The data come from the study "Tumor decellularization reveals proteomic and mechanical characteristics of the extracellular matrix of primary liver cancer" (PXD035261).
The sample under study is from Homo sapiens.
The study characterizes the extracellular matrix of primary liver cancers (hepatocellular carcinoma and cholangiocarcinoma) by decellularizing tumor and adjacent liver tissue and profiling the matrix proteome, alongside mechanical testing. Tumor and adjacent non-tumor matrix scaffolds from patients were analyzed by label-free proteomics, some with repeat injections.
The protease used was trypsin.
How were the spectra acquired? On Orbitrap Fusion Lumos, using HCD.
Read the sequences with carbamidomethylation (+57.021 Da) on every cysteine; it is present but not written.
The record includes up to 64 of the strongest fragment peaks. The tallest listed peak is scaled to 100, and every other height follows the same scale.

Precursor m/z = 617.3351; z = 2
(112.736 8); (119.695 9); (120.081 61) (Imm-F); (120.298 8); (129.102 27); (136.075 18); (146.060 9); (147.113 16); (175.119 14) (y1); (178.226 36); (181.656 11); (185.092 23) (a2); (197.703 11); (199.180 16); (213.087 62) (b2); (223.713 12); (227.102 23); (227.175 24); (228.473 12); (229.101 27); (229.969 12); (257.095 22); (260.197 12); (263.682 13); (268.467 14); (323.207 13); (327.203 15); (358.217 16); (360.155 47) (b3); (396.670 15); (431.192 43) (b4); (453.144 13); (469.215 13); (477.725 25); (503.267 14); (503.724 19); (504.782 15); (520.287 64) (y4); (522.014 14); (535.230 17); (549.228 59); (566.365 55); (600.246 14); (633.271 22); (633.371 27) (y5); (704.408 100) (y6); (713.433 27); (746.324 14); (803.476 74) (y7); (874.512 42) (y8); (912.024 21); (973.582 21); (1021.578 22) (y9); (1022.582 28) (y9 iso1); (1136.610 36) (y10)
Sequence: PDFAVAIPTFR (confidence 99%)
Modified residues: none | Calculated mass: 1232.6554 Da | Intensity explained: 46% | Bonds covered: 8 of 10 | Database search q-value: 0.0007 | Neutral mass: 1232.656 Da